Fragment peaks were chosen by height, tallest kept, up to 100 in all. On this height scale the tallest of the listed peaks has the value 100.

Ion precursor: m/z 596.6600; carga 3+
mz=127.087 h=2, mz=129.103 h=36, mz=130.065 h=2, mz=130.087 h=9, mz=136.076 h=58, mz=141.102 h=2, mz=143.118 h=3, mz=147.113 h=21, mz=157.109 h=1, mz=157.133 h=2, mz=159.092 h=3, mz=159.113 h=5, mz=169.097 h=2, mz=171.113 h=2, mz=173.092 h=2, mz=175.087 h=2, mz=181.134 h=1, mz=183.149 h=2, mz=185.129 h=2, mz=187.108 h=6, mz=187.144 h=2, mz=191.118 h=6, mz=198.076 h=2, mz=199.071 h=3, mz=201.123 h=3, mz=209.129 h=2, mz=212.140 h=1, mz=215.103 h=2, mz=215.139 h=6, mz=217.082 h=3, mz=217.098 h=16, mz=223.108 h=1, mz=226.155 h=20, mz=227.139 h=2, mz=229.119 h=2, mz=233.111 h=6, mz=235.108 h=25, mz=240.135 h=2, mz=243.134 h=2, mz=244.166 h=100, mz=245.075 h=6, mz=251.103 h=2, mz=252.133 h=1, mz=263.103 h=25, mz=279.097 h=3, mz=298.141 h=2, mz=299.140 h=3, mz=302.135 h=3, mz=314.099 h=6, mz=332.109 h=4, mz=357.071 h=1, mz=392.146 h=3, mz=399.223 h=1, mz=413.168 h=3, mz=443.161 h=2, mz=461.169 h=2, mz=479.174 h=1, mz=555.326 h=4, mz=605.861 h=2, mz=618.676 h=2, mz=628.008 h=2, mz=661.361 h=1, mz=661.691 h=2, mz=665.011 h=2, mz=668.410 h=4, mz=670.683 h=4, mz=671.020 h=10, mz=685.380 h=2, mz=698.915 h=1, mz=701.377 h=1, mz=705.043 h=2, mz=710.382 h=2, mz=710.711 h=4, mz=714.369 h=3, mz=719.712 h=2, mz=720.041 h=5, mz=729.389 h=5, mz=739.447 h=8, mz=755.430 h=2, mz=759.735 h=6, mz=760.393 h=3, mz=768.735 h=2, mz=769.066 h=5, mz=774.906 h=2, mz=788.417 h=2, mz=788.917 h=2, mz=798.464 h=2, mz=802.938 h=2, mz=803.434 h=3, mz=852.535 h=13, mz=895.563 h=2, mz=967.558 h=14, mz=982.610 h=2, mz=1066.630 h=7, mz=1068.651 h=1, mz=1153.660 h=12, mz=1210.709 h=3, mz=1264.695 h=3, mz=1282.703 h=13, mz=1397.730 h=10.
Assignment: FDESVDLALRLGIDPK, probability 90%
Bonds covered: 7 of 15 | Source protein: Large ribosomal subunit protein uL1 (rplA, A0A0K2G9K8) | Residues the ladder does not order: F1-D2, D6-L7, A8-D14
Peak assignments: 147.113 y1; 244.166 y2; 982.610 y9; 1210.709 y11; 605.861 y11++; 698.915 y13++; 263.103 b2; 392.146 b3; 479.174 b4; 129.103 y1-H2O; 130.087 y1-NH3; 226.155 y2-H2O; 227.139 y2-NH3; 461.169 b4-H2O; 235.108 a2; 302.135 int SVD; 314.099 int DES-H2O; 332.109 int DES; 399.223 int VDLA

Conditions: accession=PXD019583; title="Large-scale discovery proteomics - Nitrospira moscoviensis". The sample originates from Nitrospira moscoviensis. Conditions of this sample: strain: M-1; genome: NZ_CP011801.1; material: cells; medium: NOB mineral salts medium with nitrite; setting: membrane bioreactor, steady state; extract: membrane protein fraction (DDM solubilised). Enzymatic digestion was performed using trypsin. Source instrument: Q Exactive.